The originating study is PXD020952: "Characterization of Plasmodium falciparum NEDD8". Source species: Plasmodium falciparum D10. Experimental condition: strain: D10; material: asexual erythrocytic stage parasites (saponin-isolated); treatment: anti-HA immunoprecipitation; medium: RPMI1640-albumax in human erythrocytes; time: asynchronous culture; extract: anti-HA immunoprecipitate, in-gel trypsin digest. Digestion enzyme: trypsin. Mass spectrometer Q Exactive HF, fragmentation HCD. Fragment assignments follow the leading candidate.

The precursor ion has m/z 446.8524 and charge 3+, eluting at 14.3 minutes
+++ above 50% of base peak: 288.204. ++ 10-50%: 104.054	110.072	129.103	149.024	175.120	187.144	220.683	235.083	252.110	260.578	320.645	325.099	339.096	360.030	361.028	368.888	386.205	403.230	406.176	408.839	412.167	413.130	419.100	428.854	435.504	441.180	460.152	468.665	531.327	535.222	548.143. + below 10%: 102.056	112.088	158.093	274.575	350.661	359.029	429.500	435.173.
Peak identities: {"y1": 175.120, "y2": 288.204, "y3": 403.230, "y4": 531.327, "y9^3": 408.839, "b2": 252.110, "b4": 548.143, "b4^2": 274.575, "b5^2": 339.096, "b7^2": 468.665, "y1-NH3": 158.093, "y3-NH3": 386.205, "y8-H2O^2": 535.222, "b2-NH3": 235.083, "b7-NH3^2": 460.152, "precursor-NH3^3": 441.180, "imm. E": 102.056, "imm. M": 104.054, "imm. H": 110.072, "imm. R-NH3": 112.088}
Suggested sequence: NHEEEMKDLR with a calcium ion in place of two protons (+37.947 Da); the site is not settled
Confidence: 0.90
Alternative assignments: none
Protein's organism: Homo sapiens
Neutral mass: 1337.535 Da